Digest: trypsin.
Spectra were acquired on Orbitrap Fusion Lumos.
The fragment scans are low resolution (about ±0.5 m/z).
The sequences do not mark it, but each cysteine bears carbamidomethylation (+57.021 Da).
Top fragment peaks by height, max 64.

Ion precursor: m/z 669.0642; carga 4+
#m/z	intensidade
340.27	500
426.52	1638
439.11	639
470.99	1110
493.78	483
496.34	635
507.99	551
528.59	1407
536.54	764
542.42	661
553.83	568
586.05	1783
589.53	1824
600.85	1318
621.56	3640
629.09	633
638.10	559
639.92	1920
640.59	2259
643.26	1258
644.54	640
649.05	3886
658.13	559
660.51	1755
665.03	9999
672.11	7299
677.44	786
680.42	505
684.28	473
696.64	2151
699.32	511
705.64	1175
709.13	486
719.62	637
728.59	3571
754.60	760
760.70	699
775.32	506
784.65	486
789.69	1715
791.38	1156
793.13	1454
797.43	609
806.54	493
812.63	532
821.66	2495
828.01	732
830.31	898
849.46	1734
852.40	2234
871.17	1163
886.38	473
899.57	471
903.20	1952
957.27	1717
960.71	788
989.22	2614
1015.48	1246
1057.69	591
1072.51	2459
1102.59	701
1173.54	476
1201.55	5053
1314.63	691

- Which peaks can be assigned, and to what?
  672.11 y11^2+
621.56 y10^2+
728.59 y12^2+
989.22 y17^2+
821.66 y14^2+
852.40 b8-17
903.20 y15^2+
586.05 y9^2+
849.46 y22^3+
793.13 y13^2+
528.59 y8^2+
600.85 b11-18^2+
1015.48 b9-17
705.64 y18^3+
470.99 y7^2+
830.31 y21^3+
960.71 y16^2+
677.44 y5-17
1057.69 y18^2+

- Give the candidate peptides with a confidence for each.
  QGVQFHGDYGELTADDM(ox)VYSIRR [99%]

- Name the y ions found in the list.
  y7, y8, y9, y10, y11, y12, y13, y14, y15, y16, y17, y18, y21 and y22.

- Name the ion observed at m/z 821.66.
  The m/z 821.66 peak is y14^2+, meaning the last 14 residues (GELTADDMVYSIRR), charge 2+.